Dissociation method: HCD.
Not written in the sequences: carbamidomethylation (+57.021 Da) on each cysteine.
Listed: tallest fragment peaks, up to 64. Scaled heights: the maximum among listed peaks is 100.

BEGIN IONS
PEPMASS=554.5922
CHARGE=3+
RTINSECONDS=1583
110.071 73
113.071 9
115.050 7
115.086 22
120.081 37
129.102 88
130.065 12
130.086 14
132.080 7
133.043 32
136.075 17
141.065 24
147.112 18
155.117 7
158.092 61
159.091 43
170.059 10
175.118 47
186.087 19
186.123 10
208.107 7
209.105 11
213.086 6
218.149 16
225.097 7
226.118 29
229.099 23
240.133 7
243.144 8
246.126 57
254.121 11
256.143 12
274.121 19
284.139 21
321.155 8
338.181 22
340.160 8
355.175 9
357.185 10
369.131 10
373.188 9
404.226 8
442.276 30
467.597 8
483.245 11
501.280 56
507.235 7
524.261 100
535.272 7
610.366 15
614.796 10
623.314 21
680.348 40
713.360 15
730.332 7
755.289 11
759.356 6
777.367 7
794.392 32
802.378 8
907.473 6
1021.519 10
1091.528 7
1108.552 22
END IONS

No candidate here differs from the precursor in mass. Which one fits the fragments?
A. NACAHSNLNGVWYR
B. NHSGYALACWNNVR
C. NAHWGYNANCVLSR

A

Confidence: 0.99
Interpreted peaks: 175.118 [y1], 338.181 [y2], 524.261 [y3], 680.348 [y5], 794.392 [y6], 907.473 [y7], 1021.519 [y8], 1108.552 [y9], 623.314 [y10^2], 186.087 [b2], 755.289 [b7], 321.155 [y2-17], 507.235 [y3-17], 254.121 [y3-17^2], 777.367 [y6-17], 1091.528 [y9-17], 614.796 [y10-17^2], 730.332 [y12-17^2], 158.092 [a2], 209.105 [internal AH], 225.097 [internal HS], 369.131 [internal CAH], 110.071 [imm H], 133.043 [imm C(cam)], 136.075 [imm Y], 159.091 [imm W]